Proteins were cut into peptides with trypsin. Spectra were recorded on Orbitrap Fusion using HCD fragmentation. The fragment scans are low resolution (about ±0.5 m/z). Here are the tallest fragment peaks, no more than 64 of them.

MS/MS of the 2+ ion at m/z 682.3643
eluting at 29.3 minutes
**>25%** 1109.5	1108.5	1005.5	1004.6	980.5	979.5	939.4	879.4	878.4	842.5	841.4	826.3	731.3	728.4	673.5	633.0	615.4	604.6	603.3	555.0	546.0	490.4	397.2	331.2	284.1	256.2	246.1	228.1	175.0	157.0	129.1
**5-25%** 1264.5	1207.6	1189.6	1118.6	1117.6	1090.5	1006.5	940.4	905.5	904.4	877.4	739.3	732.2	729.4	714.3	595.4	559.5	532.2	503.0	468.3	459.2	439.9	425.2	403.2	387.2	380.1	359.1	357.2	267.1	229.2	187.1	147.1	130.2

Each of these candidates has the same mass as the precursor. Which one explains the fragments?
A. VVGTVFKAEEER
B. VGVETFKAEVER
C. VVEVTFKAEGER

Select B (VGVETFKAEVER). Count the b and y ions that match: 11 for A, 19 for B and 6 for C.

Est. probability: 99%
What each peak is:
129.1	a2
157.0	b2
175.0	y1
228.1	a3
256.2	b3
357.2	a4
403.2	y3
439.9	y7++
490.4	y8++
532.2	y4
555.0	y9++
595.4	b11++ or y10-H2O++
603.3	y5
604.6	y10++
633.0	y11++
673.5	precursor-H2O++
714.3	y6-NH3
731.3	y6
732.2	y6 iso1
878.4	y7
879.4	y7 iso1
979.5	y8
980.5	y8 iso1
1090.5	y9-H2O
1108.5	y9
1109.5	y9 iso1
1189.6	b11
1207.6	y10
1264.5	y11